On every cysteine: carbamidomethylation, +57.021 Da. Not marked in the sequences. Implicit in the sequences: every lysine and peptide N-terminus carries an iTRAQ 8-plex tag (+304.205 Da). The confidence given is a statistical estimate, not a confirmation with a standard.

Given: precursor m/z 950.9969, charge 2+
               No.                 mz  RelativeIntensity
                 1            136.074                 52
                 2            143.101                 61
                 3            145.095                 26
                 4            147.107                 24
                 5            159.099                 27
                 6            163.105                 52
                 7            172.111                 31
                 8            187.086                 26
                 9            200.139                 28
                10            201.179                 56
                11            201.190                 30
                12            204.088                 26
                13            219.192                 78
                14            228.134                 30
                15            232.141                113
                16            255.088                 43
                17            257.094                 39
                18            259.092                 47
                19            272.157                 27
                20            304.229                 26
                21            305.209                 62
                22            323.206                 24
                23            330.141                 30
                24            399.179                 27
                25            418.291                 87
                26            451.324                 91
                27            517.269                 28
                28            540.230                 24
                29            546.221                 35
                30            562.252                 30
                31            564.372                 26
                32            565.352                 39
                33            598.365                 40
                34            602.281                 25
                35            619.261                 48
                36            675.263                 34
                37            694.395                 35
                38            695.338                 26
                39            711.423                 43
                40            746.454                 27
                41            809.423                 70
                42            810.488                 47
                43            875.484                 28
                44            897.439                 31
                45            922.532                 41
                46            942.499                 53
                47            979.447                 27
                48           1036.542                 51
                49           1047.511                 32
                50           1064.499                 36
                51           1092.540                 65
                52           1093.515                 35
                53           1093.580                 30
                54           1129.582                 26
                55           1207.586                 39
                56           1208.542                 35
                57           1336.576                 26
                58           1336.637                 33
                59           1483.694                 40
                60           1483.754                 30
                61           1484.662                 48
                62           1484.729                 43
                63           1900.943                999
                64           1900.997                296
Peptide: LFEDLNVFGNTDGR
Match probability: 99%
Modifications: only the fixed ones
Monoisotopic mass: 1899.9633 Da
Error: +8.4 ppm
Cleavages seen: 8 of 13
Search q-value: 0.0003
Observed mass: 1899.979 Da
Fragment matches: 232.141 is y2, 418.291 is b1, 809.423 is b4, 1092.540 is y10, 305.209 is cleaved tag, 1036.542 is b6, 922.532 is b5, 1483.694 is y13, 565.352 is b2, 1207.586 is y11, 694.395 is b3, 1336.637 is y12, 330.141 is y3-NH3, 562.252 is y5, 979.447 is y9

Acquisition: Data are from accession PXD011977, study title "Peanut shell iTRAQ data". Organism(s): Arachis hypogaea. Proteins were proteolysed with trypsin. Acquisition instrument: TripleTOF 5600.